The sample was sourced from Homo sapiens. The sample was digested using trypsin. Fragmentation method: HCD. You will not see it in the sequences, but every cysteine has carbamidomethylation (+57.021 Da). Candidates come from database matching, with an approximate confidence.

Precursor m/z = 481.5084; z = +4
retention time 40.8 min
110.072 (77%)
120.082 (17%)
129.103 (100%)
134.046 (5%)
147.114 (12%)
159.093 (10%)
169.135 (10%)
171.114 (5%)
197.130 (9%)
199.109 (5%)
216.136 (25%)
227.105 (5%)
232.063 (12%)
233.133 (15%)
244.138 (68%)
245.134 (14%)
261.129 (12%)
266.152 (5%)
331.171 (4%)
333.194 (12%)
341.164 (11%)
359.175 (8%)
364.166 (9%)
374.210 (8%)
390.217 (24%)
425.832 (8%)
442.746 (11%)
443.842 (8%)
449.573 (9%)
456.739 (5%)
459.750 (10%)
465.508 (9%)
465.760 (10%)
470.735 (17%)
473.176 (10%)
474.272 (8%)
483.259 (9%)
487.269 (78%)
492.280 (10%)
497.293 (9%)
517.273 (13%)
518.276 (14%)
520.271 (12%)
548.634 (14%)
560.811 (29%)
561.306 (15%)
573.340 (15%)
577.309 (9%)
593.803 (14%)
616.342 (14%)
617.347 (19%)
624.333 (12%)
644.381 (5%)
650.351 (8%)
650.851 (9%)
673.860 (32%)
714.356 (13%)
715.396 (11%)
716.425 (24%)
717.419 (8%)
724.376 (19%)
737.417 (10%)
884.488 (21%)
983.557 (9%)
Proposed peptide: SKM[+15.9949]LTPEHVFIHPGWK
Probability: 0.99
Modified residues: oxidation on M3
Calculated monoisotopic mass: 1921.9873 Da
Intensity explained: 74%
Organism: Homo sapiens
Neutral mass: 1922.004 Da
Interpreted peaks: 110.072 [imm. H], 120.082 [imm. F], 129.103 [y1-H2O], 147.114 [y1], 159.093 [imm. W], 199.109 [b2-NH3], 216.136 [b2], 227.105 [internal-PE], 233.133 [internal-M[+15.9949]L-CO], 244.138 [y4++], 261.129 [internal-M[+15.9949]L], 333.194 [y2], 341.164 [internal-PGW], 364.166 [internal-PEH], 374.210 [y9+++], 390.217 [y3], 442.746 [y7++], 449.573 [y11+++], 459.750 [y15++++], 465.508 [parent-CH4SO++++], 465.760 [parent-CH4SO++++ M+1], 470.735 [b8++], 483.259 [y12+++], 487.269 [y4], 492.280 [y8++], 497.293 [internal-HVFI], 520.271 [b9++], 560.811 [y9++], 577.309 [b5], 593.803 [b10++], 624.333 [y5], 650.351 [b11++], 650.851 [b11++ M+1], 673.860 [y11++], 724.376 [y12++], 737.417 [y6], 884.488 [y7], 983.557 [y8]